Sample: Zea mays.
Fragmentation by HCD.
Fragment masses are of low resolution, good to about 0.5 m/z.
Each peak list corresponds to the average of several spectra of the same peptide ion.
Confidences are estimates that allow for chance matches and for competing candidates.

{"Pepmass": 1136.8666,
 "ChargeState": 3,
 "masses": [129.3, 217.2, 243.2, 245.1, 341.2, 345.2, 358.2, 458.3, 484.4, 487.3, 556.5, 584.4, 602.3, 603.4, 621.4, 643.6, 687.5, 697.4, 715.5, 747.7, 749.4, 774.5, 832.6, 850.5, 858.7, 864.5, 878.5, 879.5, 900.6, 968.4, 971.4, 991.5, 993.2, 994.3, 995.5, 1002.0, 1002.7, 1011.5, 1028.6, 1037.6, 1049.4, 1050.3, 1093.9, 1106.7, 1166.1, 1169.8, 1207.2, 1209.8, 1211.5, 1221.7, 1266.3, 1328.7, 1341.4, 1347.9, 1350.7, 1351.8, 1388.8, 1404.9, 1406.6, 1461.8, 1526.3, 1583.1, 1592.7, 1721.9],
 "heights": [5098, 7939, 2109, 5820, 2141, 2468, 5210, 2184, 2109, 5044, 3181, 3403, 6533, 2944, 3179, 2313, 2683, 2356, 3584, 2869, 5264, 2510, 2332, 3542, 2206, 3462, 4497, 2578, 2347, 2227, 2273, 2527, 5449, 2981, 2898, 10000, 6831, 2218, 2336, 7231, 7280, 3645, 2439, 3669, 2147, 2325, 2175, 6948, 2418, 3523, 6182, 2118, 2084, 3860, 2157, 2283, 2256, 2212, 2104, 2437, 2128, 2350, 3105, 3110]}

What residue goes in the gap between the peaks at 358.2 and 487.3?
A gap of 129.1 fits glutamate (E), residue mass 129.0.

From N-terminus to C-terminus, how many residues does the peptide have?
29 residues.

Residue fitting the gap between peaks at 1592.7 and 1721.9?
The match is glutamate (E): gap 129.2, residue mass 129.0.

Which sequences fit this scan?
PFLEDLYLSEQAPAIENQEDLEDKDETEK (confidence 99%)

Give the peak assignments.
621.4 = y5, 749.4 = y6, 864.5 = y7, 1106.7 = y9, 1221.7 = y10, 1350.7 = y11, 1592.7 = y13, 1721.9 = y14, 1002.0 = y17++, 1037.6 = y18++, 1166.1 = y20++, 1209.8 = y21++, 1266.3 = y22++, 1347.9 = y23++, 1461.8 = y25++, 1526.3 = y26++, 1583.1 = y27++, 245.1 = b2, 358.2 = b3, 487.3 = b4, 602.3 = b5, 715.5 = b6, 878.5 = b7, 991.5 = b8, 1406.6 = b12, 1028.6 = y18-H2O++, 341.2 = b3-NH3, 697.4 = b6-H2O, 217.2 = a2, 687.5 = a6, 850.5 = a7, 603.4 = b5 13C, 879.5 = b7 13C, 1351.8 = y11 13C

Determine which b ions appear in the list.
b2, b3, b4, b5, b6, b7, b8 and b12.